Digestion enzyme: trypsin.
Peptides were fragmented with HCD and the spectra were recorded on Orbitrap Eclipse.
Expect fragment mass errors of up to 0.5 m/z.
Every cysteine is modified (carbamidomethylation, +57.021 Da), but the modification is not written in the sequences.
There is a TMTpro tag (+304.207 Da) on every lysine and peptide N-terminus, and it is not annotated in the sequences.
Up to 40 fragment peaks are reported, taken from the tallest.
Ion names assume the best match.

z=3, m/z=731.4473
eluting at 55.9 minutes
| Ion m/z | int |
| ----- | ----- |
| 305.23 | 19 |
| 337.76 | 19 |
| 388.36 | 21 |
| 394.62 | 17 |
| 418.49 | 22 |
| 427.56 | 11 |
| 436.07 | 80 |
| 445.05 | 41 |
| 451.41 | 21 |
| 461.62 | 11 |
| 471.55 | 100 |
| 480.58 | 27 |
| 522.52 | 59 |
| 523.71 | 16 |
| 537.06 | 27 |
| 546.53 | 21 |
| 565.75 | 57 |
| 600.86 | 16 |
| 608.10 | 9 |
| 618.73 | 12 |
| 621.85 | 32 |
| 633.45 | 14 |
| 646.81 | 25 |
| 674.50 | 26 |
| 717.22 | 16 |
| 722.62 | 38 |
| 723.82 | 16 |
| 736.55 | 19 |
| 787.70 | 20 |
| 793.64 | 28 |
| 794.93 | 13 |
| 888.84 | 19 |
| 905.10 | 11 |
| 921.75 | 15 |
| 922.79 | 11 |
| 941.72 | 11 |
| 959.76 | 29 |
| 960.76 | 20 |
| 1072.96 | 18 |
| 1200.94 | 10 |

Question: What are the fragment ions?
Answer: 522.52 (y2+), 722.62 (y4+), 793.64 (y5+), 921.75 (y6+), 461.62 (y6++), 418.49 (b1+), 546.53 (b2+), 674.50 (b3+), 787.70 (b4+), 445.05 (b5++), 959.76 (b6+), 480.58 (b6++), 1072.96 (b7+), 565.75 (b8++), 1200.94 (b9+), 941.72 (b6-H2O+), 523.71 (y2+ iso1), 723.82 (y4+ iso1), 922.79 (y6+ iso1), 960.76 (b6+ iso1)

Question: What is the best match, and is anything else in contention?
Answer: IQQLTALGAAQATVKA, probability 0.99

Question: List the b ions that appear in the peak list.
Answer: b1, b2, b3, b4, b5, b6, b7, b8 and b9.

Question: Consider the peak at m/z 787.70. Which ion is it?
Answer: Assignment for m/z 787.70: b4+, i.e. the first 4 residues (IQQL), charge 1+.

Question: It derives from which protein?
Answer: Prefoldin subunit 5 (Pfdn5, Q9WU28), residues 139 to 154.